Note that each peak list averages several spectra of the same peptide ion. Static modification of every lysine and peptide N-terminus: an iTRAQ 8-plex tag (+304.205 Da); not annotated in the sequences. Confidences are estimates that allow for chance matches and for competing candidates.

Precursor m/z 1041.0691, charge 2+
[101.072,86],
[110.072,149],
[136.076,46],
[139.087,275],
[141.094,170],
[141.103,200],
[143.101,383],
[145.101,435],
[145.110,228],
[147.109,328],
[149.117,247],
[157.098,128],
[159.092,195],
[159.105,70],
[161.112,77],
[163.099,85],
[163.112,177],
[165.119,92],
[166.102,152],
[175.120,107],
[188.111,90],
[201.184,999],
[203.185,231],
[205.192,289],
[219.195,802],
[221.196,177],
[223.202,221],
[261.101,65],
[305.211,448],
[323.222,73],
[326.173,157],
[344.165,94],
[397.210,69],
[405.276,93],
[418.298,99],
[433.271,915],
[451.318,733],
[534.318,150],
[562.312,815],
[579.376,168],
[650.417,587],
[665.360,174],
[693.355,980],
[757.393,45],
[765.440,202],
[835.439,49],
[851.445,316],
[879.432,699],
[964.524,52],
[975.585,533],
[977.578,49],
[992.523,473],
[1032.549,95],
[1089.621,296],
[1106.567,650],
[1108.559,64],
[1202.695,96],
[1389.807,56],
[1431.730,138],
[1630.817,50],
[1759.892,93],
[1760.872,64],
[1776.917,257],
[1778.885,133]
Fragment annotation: 101.072 = immonium Q; 159.092 = immonium W; 305.211 = tag ion; 326.173 = internal-PLD; 397.210 = internal-PLDA; 405.276 = a1; 433.271 = b1; 451.318 = y1; 534.318 = a2; 562.312 = b2; 579.376 = y2; 650.417 = y3; 665.360 = a3; 693.355 = b3; 765.440 = y4; 851.445 = a4; 879.432 = b4; 964.524 = a5; 975.585 = y6; 992.523 = b5; 1032.549 = prec-NH3++; 1089.621 = y7; 1106.567 = b6; 1202.695 = y8; 1431.730 = b9; 1630.817 = b11
Likeliest peptide: QEMWINPLDAQK
Confidence in the match: 99%
Chemical formula: C79[13C]14H149N23[15N]2O26S | Calculated monoisotopic mass: 2080.1237 Da | Intensity explained: 56% | Bonds covered: 10 of 11 | Protein: Dimethyl sulfoxide reductase DmsA (dmsA, P18775) | Protein positions: 722-733 | Taxon: Escherichia coli | Order not fixed by the main ion series: P7-L8

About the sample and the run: Taxonomy: Escherichia coli. Fragmented using HCD.